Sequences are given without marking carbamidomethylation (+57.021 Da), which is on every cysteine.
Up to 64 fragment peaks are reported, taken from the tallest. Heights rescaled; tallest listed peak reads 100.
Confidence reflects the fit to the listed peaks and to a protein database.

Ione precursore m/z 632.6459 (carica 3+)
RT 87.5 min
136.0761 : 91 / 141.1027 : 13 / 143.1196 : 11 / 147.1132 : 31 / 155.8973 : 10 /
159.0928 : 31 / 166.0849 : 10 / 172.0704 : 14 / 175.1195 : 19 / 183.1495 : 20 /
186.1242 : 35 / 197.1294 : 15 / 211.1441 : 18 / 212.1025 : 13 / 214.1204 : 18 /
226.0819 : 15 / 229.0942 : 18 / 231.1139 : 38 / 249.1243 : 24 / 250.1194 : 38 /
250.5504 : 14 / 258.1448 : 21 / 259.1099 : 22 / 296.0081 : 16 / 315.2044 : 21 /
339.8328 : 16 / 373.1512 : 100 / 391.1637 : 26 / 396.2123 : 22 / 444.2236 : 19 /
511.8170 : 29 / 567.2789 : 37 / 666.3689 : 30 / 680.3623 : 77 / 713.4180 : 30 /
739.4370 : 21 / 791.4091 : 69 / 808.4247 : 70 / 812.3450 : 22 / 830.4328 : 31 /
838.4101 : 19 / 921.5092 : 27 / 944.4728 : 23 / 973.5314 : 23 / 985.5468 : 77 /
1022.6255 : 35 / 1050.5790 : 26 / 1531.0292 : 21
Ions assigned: b3-H2O = 373.1512, imm. Y = 136.0761, y5 = 680.3623, y6 = 808.4247, y4 = 567.2789, internal NV-CO = 186.1242, y1 = 147.1132, y7 = 921.5092, b3 = 391.1637, a2 = 249.1243, b2-H2O = 259.1099, y2-H2O = 258.1448, internal NV = 214.1204
Peptide: EFNVNENQLQLYQEK (prob. 0.90)
Molecular formula: C83H126N22O29
Calculated mass: 1894.9061 Da
Precursor mass error: +5.1 ppm
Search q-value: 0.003
Organism: Mus musculus
Order not fixed by the main ion series: E1-N3, V4-Q8, Y12-E14

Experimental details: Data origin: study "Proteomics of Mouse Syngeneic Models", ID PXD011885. The biological material was derived from Mus musculus. Experimental condition: strain: A20; tumor type: B cell lymphoma; extract: membrane-enriched fraction. Digestion: trypsin. The fragmentation method was HCD, and the measurements were made on Q Exactive.